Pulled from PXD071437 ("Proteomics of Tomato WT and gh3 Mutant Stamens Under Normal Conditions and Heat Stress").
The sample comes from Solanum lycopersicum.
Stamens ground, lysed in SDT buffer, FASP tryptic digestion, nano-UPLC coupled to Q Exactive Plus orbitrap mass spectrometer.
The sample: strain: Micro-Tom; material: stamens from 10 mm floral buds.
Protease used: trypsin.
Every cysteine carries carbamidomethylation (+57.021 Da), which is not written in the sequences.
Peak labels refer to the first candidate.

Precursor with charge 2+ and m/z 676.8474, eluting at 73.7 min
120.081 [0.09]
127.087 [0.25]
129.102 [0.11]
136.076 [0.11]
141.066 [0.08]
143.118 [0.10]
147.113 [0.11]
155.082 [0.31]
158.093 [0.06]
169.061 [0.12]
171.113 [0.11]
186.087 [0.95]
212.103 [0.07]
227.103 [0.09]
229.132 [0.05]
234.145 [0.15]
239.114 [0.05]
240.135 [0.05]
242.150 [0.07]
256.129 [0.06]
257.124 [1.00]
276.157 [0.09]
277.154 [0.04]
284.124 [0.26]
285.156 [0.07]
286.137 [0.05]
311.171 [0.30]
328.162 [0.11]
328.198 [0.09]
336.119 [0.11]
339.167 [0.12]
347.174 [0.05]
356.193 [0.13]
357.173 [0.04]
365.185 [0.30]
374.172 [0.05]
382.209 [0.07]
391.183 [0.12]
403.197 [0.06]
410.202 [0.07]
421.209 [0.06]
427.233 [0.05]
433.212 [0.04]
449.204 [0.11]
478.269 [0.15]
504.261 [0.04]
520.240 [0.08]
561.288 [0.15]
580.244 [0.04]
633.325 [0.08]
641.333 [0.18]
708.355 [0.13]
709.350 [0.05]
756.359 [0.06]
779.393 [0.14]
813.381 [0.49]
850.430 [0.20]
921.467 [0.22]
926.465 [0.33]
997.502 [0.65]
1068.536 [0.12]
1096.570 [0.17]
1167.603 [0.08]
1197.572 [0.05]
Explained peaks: 147.113 -> y1, 234.145 -> y2, 365.185 -> y3, 478.269 -> y4, 641.333 -> y5, 756.359 -> y6, 813.381 -> y7, 926.465 -> y8, 997.502 -> y9, 1096.570 -> y10, 1167.603 -> y11, 186.087 -> b2, 257.124 -> b3, 356.193 -> b4, 427.233 -> b5, 129.102 -> y1-H2O, 347.174 -> y3-H2O, 169.061 -> b2-NH3, 239.114 -> b3-H2O, 339.167 -> b4-NH3, 410.202 -> b5-NH3, 158.093 -> a2, 229.132 -> a3, 328.198 -> a4, 143.118 -> int AV-CO, 171.113 -> int AV, 242.150 -> int AVA, 277.154 -> int YL, 285.156 -> int NAV, 336.119 -> int GDY, 449.204 -> int LGDY, 136.076 -> imm. Y
Leading candidate: ANAVALGDYLMSK
Confidence in the match: 0.99
Other contenders: none close
PTMs: none | Formula: C59H97N15O19S | Theoretical neutral mass: 1351.6806 Da | Error: -0.3 ppm | Matched intensity: 64% | Protein's organism: Solanum lycopersicum
Looks chimeric with: GPEFAAAFGIDEK, charge 2, m/z 676.33; its peaks: 155.082 -> b2, 276.157 -> y2, 284.124 -> b3, 391.183 -> y3, 561.288 -> y5, 708.355 -> y6, 779.393 -> y7, 850.430 -> y8, 921.467 -> y9, 1068.536 -> y10, 1197.572 -> y11